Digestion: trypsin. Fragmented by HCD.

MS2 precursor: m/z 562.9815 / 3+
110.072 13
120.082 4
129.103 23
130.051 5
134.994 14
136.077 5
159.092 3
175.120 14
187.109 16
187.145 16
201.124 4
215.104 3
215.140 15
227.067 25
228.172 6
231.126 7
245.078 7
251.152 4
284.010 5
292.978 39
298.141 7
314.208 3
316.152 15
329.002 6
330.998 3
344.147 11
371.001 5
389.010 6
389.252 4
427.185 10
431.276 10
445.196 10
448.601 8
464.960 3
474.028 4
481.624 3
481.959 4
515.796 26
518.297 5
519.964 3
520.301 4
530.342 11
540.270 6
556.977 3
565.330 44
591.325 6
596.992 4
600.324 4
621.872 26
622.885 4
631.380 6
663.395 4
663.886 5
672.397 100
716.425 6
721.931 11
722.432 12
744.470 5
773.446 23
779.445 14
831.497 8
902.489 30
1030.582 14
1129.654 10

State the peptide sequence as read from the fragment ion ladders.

For precursor m/z 562.9815 and charge 3+: neutral mass 1685.923 Da.

With water plus a proton (19.018) as the starting point, the y ladder from the C-terminus reads:
y1 175.120: +156.102 = R
y3 431.276: +256.156 = possibly K + Q
y4 530.342: +99.066 = V
y5 716.425: +186.083 = W
y6 773.446: +57.021 = G
y7 902.489: +129.043 = E
y8 1030.582: +128.093 = K
y9 1129.654: +99.072 = V
Going from the last y ion to the whole peptide (MH+): 557.28 = a gap, not read here

b ions, from the N-terminus, starting at a proton (1.007):
b1 130.051: +129.044 = possibly E
b2 245.078: +115.027 = D
b3 344.147: +99.069 = V
b4 445.196: +101.049 = T

Between the cleavages of b 445.196 and y 1129.654, by the precursor mass: 113.09 = L/I

Putting the steps together: (129.044 Da)DVTLVKEGWV(256.156 Da)R. This is not a full sequence. L stands for leucine or isoleucine, which have the same mass.

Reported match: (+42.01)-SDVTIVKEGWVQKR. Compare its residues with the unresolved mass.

129.044 = (+42.01)-S (calculated 129.043)
256.156 = QK (calculated 256.154)
Its calculated mass is 1685.910 Da, and the precursor gives 1685.923.

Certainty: 99%
Fragment matches:
175.120  y1
431.276  y3
530.342  y4
716.425  y5
773.446  y6
902.489  y7
1030.582  y8
515.796  y8++
1129.654  y9
565.330  y9++
621.872  y10++
672.397  y11++
448.601  y11+++
721.931  y12++
481.624  y12+++
779.445  y13++
519.964  y13+++
130.051  b1
245.078  b2
344.147  b3
445.196  b4
663.395  y11-H2O++
663.886  y11-NH3++
227.067  b2-H2O
427.185  b4-H2O
540.270  b5-H2O
316.152  a3
556.977  parent-H2O+++
187.109  int. DV-CO
187.145  int. TI-CO
201.124  int. VT
215.104  int. DV
215.140  int. TI
228.172  int. VK
314.208  int. VTI
159.092  immonium W
481.959  y12+++ isotope
520.301  y13+++ isotope
722.432  y12++ isotope